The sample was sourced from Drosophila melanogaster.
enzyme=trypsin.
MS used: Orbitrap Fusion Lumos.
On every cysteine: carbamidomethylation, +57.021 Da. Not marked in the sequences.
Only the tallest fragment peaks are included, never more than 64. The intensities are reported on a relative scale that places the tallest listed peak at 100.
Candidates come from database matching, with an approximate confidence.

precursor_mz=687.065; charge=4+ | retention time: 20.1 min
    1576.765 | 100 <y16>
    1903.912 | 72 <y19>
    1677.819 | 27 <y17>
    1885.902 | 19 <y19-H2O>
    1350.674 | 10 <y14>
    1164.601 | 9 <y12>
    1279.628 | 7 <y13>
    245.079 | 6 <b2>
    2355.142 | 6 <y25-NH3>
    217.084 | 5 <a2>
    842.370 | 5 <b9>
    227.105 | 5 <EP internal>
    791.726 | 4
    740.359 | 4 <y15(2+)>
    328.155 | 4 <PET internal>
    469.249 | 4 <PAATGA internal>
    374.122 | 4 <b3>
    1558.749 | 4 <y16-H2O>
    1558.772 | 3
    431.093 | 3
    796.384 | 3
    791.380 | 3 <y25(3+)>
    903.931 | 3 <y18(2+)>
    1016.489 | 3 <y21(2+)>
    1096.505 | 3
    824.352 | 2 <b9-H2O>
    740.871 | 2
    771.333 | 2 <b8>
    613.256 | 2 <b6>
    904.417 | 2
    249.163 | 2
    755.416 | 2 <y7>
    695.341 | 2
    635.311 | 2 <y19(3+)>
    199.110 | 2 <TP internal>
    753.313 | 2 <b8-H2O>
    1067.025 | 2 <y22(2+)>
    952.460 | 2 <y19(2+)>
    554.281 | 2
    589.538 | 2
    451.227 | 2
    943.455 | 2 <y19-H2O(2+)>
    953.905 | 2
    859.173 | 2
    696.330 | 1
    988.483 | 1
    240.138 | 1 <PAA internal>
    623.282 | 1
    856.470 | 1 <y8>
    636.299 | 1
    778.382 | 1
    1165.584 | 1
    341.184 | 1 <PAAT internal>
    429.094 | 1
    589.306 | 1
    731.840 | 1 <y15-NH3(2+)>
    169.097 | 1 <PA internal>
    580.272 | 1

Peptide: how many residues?
It has 28 residues.

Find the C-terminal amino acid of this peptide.
That is arginine (R).

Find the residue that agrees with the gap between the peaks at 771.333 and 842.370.
Gap of 71.037 observed, consistent with residue mass 71.037 for alanine (A).

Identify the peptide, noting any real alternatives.
DEEPAATGAPETPEADGGGHTTSHAALR (prob. 0.99)

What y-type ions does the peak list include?
y7, y8, y12, y13, y14, y15, y16, y17, y18, y19, y21, y22 and y25.